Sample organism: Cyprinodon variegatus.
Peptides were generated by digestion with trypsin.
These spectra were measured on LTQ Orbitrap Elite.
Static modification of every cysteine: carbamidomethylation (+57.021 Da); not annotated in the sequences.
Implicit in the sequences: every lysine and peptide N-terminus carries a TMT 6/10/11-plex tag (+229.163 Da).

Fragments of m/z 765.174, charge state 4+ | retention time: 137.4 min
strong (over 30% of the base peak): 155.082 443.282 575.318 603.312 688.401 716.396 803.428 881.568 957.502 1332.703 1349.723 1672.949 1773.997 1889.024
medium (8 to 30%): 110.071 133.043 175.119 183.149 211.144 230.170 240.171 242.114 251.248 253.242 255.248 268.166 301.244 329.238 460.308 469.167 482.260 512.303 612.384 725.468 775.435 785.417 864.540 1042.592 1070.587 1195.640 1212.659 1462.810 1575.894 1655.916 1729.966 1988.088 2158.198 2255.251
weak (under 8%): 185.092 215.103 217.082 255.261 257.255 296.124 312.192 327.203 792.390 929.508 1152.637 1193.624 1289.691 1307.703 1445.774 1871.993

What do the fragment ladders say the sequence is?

At charge 4+, a precursor m/z of 765.174 gives a neutral mass of 3056.667 Da.

y series | from C-terminus | start H2O + H+ (19.018):
y1 175.119: +156.101 = R
y 612.384: +437.265 = residues not identified by this step
y 881.568: +269.184 = tentatively L/I + R, order unknown
y 1212.659: +331.091 = residues not identified by this step
y 1349.723: +137.064 = H
y 1462.810: +113.087 = L/I
y 1575.894: +113.084 = L/I
y 1672.949: +97.055 = P
y 1773.997: +101.048 = T
y 1889.024: +115.027 = D
y 1988.088: +99.064 = V
y 2158.198: +170.110 = tentatively A + V, or G + L/I, order unknown
y 2255.251: +97.053 = P
What is left from the last y ion to MH+: 802.42 = residues not identified by this step

Series: b; read from: N-terminus; start: a proton (1.007):
b1 329.238: +328.231 = V with the terminal +229.16
b2 443.282: +114.044 = N
b3 603.312: +160.030 = C(+57.02)
b4 716.396: +113.084 = L/I
b5 803.428: +87.032 = S
b7 957.502: +154.074 = tentatively G + P, order unknown
b8 1070.587: +113.085 = L/I

Given the precursor mass, the b ion at 957.502 and the y ion at 2158.198 break bonds that are 57.02 apart: G

Sequence with mass gaps: VNCLSPGLVDTPLLH<331.091><269.184><437.265>R. Each L may be isoleucine.

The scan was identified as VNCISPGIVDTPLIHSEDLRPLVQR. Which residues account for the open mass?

Gap 331.091 -> SED (331.102)
Gap 269.184 -> LR (269.185)
Gap 437.265 -> PLVQ (437.264)
Whole peptide: calculated 3056.664 Da, measured 3056.667.

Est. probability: 0.99
Fragment annotation:
110.071,H immonium
133.043,C(cam) immonium
155.082,internal-PG
175.119,y1
183.149,internal-PL-CO
185.092,internal-SP
211.144,internal-PL
215.103,internal-VD
217.082,internal-DT
230.170,intact tag
242.114,internal-SPG
268.166,internal-PGI
301.244,a1
312.192,internal-TPL
329.238,b1
443.282,b2
469.167,internal-HSED
482.260,internal-PGIVD
575.318,a3
603.312,b3
612.384,y5
688.401,a4
716.396,b4
775.435,a5
785.417,b5-H2O
803.428,b5
864.540,y7-NH3
881.568,y7
929.508,a7
957.502,b7
1042.592,a8
1070.587,b8
1152.637,b9-NH3
1195.640,y10-NH3
1212.659,y10
1332.703,y11-NH3
1349.723,y11
1445.774,y12-NH3
1462.810,y12
1575.894,y13
1655.916,y14-NH3
1672.949,y14
1773.997,y15
1871.993,y16-NH3
1889.024,y16
1988.088,y17
2158.198,y19
2255.251,y20